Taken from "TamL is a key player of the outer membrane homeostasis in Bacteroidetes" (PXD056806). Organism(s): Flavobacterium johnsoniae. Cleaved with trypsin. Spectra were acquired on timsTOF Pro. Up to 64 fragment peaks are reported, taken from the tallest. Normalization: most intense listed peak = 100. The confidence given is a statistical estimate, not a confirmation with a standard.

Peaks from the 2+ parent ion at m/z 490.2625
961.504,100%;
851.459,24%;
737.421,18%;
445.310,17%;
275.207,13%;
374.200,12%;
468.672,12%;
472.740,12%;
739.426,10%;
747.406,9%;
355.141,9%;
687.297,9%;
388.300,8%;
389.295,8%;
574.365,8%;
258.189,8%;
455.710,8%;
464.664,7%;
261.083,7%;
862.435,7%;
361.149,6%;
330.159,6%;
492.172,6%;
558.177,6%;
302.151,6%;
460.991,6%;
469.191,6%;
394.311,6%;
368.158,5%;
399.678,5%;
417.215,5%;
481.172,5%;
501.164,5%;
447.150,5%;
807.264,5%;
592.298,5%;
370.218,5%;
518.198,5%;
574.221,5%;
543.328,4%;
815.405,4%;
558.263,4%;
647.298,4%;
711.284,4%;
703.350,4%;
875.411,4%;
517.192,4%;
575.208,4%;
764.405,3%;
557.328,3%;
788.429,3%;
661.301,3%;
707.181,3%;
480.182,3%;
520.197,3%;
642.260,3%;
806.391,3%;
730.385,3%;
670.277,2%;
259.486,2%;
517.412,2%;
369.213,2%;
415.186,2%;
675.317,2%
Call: QNYEGIKK
Estimated confidence: very high
PTMs: none | Molecular formula: C43H70N12O14 | Theoretical neutral mass: 978.5134 Da | Precursor error: -3.1 ppm | Intensity explained: 24% | Measured neutral mass: 978.510 Da | Residues whose order the peaks leave open: G5-I6
Fragment ions:
961.504,100% n/a;
851.459,24% y(7);
737.421,18% y(6);
445.310,17% y(4);
275.207,13% y(2);
374.200,12% n/a;
468.672,12% n/a;
472.740,12% n/a;
739.426,10% n/a;
747.406,9% n/a;
355.141,9% n/a;
687.297,9% b(6)-H2O;
388.300,8% n/a;
389.295,8% n/a;
574.365,8% y(5);
258.189,8% n/a;
455.710,8% n/a;
464.664,7% n/a;
261.083,7% n/a;
862.435,7% n/a;
361.149,6% n/a;
330.159,6% n/a;
492.172,6% n/a;
558.177,6% n/a;
302.151,6% n/a;
460.991,6% n/a;
469.191,6% n/a;
394.311,6% n/a;
368.158,5% n/a;
399.678,5% n/a;
417.215,5% b(7)(2+);
481.172,5% n/a;
501.164,5% n/a;
447.150,5% n/a;
807.264,5% n/a;
592.298,5% n/a;
370.218,5% n/a;
518.198,5% b(4)-NH3;
574.221,5% b(5)-H2O;
543.328,4% n/a;
815.405,4% b(7)-H2O;
558.263,4% n/a;
647.298,4% n/a;
711.284,4% n/a;
703.350,4% n/a;
875.411,4% n/a;
517.192,4% n/a;
575.208,4% b(5)-NH3;
764.405,3% n/a;
557.328,3% y(5)-NH3;
788.429,3% n/a;
661.301,3% n/a;
707.181,3% n/a;
480.182,3% n/a;
520.197,3% n/a;
642.260,3% n/a;
806.391,3% n/a;
730.385,3% n/a;
670.277,2% n/a;
259.486,2% n/a;
517.412,2% n/a;
369.213,2% y(6)(2+);
415.186,2% n/a;
675.317,2% n/a